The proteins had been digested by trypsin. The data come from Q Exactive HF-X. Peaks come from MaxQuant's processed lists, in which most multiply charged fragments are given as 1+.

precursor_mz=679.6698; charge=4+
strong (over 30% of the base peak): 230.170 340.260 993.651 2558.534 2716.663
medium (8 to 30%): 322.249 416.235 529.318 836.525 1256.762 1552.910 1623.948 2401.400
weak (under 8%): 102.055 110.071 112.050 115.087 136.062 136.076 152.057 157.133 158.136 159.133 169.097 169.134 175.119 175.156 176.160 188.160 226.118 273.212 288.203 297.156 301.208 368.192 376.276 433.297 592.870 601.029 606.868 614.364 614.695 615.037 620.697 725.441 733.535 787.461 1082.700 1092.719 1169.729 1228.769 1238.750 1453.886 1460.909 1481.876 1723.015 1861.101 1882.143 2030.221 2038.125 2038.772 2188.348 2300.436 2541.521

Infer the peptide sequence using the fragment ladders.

Precursor: m/z 679.6698; charge: 4+; neutral mass: 2714.650 Da.

Stepping through the y ions from the C-terminus, beginning from water plus a proton (19.018):
y1 376.276: +357.258 = K(+229.16)
y2 733.535: +357.259 = K(+229.16)
y4 993.651: +260.116 = maybe L/I + M(+15.99), or P + Y; order not shown
y5 1092.719: +99.068 = V
y ion 2300.436: +1207.717 = an unassigned stretch
Between the last y ion and the whole peptide (MH+): 415.22 = maybe A + D, or E + G, after taking off the terminal +229.16; order not shown

From the N-terminus, the b series, with one proton (1.007) as its origin:
b1 301.208: +300.201 = A with the terminal +229.16
b2 416.235: +115.027 = D
b3 529.318: +113.083 = L/I
b5 725.441: +196.123 = maybe P + V; order not shown
b6 1082.700: +357.259 = K(+229.16)
b7 1169.729: +87.029 = S
b8 1256.762: +87.033 = S
b10 1481.876: +225.114 = maybe P + Q; order not shown
b11 1552.910: +71.034 = A
b12 1623.948: +71.038 = A
b13 1723.015: +99.067 = V

The steps fix [+229.1629]-ADL[196.123 Da]K[+229.1629]SS[225.114 Da]AAV[260.116 Da]K[+229.1629]K[+229.1629], where a mass stands for residues that they leave open. I and L are not distinguished.

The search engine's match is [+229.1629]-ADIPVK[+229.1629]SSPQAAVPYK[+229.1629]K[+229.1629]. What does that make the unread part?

PV accounts for the 196.123 gap (calc. 196.121).
PQ accounts for the 225.114 gap (calc. 225.111).
PY accounts for the 260.116 gap (calc. 260.116).
Its calculated mass is 2714.651 Da, and the precursor gives 2714.650.

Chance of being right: 0.99
Assigned peaks:
136.076	imm Y
230.170	intact tag
273.212	a1
297.156	int PQA
301.208	b1
368.192	int PQAA
376.276	y1
416.235	b2
529.318	b3
725.441	b5
733.535	y2
993.651	y4
1082.700	b6
1092.719	y5
1169.729	b7
1228.769	a8
1238.750	b8-H2O
1256.762	b8
1453.886	a10
1481.876	b10
1552.910	b11
1623.948	b12
1723.015	b13
2300.436	y15